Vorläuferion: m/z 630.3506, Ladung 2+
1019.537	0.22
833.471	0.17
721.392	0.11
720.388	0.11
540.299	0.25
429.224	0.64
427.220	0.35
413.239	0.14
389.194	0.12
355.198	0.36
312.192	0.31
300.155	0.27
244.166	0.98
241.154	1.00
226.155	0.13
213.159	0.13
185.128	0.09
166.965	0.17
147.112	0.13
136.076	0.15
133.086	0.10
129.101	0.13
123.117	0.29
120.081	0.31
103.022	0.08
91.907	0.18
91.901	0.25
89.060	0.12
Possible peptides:
* (fo)-VLADLAIYEPK | 0.90
Mods: formylation on the N-terminus
Theoretical neutral mass: 1258.6809 Da
Precursor error: +4.6 ppm
Explained intensity: 67%
Cleavages seen: 6 of 10
Protein match: Large ribosomal subunit protein bL20m (MRPL20, Q9BYC9)
Protein positions: 101-111
Taxon: Homo sapiens
Matched peaks: {"y1-H2O": 129.101, "Y immonium": 136.076, "y1": 147.112, "LA internal": 185.128, "a2": 213.159, "y2-H2O": 226.155, "b2": 241.154, "y2": 244.166, "LAD internal": 300.155, "b3": 312.192, "y3-H2O": 355.198, "LADL internal": 413.239, "b4": 427.220, "b5": 540.299, "y6": 720.388, "y7": 833.471, "y9": 1019.537}

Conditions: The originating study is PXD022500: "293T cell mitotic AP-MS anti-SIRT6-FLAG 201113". The sample comes from Homo sapiens. Paclitaxel-arrested 293T cells lysed, anti-FLAG immunoprecipitation, SDS-PAGE, in-gel tryptic digestion; nano-LC C18 120 min gradient, Q Exactive HF-X DDA, ion trap CID MS/MS; Sequest HT/Proteome Discoverer and SAINT scoring. Conditions of this sample: strain: HEK293T; material: cells; treatment: paclitaxel (mitotic arrest); time: mitosis; medium: DMEM with 10% fetal bovine serum; extract: anti-FLAG immunoprecipitation, in-gel digest. Enzyme: trypsin. Fragmentation type: HCD.